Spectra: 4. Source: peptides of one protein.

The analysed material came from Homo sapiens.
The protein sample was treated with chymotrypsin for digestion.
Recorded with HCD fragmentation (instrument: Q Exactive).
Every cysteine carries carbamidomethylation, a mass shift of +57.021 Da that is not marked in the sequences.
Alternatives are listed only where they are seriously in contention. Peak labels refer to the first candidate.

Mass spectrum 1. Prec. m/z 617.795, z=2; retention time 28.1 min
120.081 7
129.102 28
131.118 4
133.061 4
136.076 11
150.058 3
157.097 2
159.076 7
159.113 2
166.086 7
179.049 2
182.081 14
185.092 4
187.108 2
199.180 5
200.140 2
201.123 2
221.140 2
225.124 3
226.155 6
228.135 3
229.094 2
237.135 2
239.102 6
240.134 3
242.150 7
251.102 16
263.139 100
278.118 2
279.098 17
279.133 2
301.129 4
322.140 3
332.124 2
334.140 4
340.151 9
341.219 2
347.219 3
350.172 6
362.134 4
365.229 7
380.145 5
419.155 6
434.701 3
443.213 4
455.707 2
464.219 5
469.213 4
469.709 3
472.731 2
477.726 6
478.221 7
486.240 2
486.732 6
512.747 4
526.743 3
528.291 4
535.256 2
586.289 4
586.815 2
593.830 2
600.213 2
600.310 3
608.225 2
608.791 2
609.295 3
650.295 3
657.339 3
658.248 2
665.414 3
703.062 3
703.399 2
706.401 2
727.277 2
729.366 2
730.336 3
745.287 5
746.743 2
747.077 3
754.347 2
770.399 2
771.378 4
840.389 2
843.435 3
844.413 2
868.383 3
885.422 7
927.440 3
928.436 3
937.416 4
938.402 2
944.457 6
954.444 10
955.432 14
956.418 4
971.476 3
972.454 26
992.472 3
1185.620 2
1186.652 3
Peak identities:
mz,ion
120.081,F immonium
136.076,Y immonium
157.097,int(SP-CO)
166.086,y1
185.092,int(SP)
229.094,int(NN)
237.135,int(VH)
263.139,y2
301.129,int(HY)
347.219,b3-H2O
350.172,y3
365.229,b3
434.701,b7-NH3++
443.213,b7++
464.219,y4
477.726,b8-H2O++
478.221,b8-NH3++
486.732,b8++
526.743,b9-NH3++
528.291,b4
535.256,b9++
608.791,p-H2O++
609.295,p-H2O++ isotope
657.339,b5
754.347,b6-NH3
771.378,b6
885.422,b7
944.457,a8
954.444,b8-H2O
955.432,b8-NH3
972.454,b8
Possible sequences: {"KVHYENNSPF": "99%"}

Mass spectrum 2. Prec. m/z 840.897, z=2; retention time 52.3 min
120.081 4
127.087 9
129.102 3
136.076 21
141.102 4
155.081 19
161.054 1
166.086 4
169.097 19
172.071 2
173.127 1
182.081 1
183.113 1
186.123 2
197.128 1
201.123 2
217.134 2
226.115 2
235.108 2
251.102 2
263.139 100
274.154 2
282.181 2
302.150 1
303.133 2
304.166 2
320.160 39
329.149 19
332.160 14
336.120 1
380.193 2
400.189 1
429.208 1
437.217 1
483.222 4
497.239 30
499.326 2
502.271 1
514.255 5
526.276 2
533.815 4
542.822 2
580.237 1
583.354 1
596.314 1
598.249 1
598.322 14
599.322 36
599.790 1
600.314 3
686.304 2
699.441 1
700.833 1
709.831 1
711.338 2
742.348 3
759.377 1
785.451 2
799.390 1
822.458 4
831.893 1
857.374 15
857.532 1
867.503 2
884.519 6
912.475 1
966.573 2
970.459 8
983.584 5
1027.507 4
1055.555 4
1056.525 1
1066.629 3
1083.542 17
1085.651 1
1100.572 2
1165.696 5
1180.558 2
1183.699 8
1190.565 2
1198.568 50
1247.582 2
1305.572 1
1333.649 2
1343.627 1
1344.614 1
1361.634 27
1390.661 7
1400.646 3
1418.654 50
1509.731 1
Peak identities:
mz,ion
120.081,F immonium
127.087,int(GP-CO)
136.076,Y immonium
155.081,int(GP)
166.086,y1
172.071,b2
263.139,y2
302.150,y3-H2O
320.160,y3
336.120,int(DYG)
483.222,y4
526.276,b5
580.237,y5-H2O
598.249,y5
599.790,b11++
709.831,b13++
711.338,y6
742.348,b7
831.893,p-H2O++
857.374,b8
970.459,b9
1083.542,b10
1180.558,b11-H2O
1198.568,b11
1343.627,b12-H2O
1344.614,b12-NH3
1361.634,b12
1390.661,a13
1400.646,b13-H2O
1418.654,b13
1509.731,y13
Possible sequences: {"GNPTRSEDLLDYGPF": "99%"}
Probable co-eluting peptide: LGKTVTNAVVTVPAYF, 2+, precursor 840.47. Ions: y2 329.149, y3 400.189, y4 497.239, b5 499.326, b8 785.451, b9 884.519, b10 983.584, b12 1183.699

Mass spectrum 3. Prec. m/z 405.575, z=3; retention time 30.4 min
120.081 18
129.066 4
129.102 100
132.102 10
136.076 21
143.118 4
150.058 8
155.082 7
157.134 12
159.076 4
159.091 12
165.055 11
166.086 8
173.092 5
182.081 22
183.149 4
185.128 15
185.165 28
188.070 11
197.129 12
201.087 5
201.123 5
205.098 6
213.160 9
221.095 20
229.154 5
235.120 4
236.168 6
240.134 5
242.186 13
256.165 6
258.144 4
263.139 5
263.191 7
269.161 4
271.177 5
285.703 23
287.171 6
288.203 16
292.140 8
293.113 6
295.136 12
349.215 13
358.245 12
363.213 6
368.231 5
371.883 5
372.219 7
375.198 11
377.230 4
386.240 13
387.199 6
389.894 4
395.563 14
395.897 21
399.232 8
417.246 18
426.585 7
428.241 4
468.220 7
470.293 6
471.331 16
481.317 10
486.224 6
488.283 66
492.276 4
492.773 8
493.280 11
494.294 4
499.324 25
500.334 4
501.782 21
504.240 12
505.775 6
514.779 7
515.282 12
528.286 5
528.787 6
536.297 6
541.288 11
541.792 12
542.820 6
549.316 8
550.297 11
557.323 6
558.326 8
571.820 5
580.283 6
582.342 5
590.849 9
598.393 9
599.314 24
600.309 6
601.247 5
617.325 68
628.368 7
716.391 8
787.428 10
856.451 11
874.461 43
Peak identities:
mz,ion
132.102,y1
185.165,a2
213.160,b2
240.134,int(SAV-H2O)
258.144,int(SAV)
269.161,int(KSA-H2O)
271.177,y2-NH3
287.171,int(KSA)
288.203,y2
386.240,int(KSAV)
399.232,y3-H2O
417.246,y3
471.331,a5
481.317,b5-H2O
488.283,y4
492.773,y9-H2O++
499.324,b5
501.782,y9++
549.316,y10-H2O++
558.326,y10++
598.393,b6
599.314,y5-H2O
617.325,y5
716.391,y6
787.428,y7
856.451,y8-H2O
874.461,y8
Possible sequences: {"VLKSAVEAERL": "99%"}

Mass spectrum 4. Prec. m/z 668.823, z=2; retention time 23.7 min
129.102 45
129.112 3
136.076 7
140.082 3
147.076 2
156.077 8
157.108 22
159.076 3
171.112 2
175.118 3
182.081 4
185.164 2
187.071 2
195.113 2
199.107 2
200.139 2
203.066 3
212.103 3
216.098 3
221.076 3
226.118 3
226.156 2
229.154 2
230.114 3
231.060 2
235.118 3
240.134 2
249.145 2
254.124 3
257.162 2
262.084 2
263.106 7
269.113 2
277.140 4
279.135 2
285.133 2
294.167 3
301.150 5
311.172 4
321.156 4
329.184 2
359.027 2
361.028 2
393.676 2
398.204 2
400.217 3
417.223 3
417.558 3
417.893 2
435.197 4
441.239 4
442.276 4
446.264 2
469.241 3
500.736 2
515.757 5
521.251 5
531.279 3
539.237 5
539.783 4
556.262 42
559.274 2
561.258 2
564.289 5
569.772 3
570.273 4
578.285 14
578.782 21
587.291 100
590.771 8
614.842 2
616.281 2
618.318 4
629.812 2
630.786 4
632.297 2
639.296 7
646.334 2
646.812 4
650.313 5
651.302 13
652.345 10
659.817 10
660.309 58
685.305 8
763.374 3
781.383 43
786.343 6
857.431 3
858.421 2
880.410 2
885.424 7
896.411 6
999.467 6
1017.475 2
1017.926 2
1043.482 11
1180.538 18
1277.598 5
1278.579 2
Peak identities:
mz,ion
129.112,a1
136.076,Y immonium
182.081,y1
277.140,b2-NH3
285.133,int(HF)
294.167,b2
321.156,y2-NH3
393.676,b6++
435.197,y3-NH3
441.239,b3
539.237,b4-NH3
556.262,b4
569.772,b9-NH3++
570.273,b9-NH3++ isotope
578.285,b9++
590.771,y9++
652.345,y5
659.817,p-H2O++
660.309,p-NH3++
685.305,b5
763.374,y6-H2O
781.383,y6
786.343,b6
857.431,a7
885.424,b7
896.411,y7
999.467,b8
1043.482,y8
1180.538,y9
Possible sequences: {"RHFDETVNRY": "99%"}

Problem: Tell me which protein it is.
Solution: Dolichyl-diphosphooligosaccharide--protein glycosyltransferase subunit 1 (RPN1, P04843).

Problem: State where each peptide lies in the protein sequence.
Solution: GNPTRSEDLLDYGPF (189-203), KVHYENNSPF (215-224), RHFDETVNRY (494-503), VLKSAVEAERL (562-572).

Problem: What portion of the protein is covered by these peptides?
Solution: 8% coverage, from 46 of 607 residues.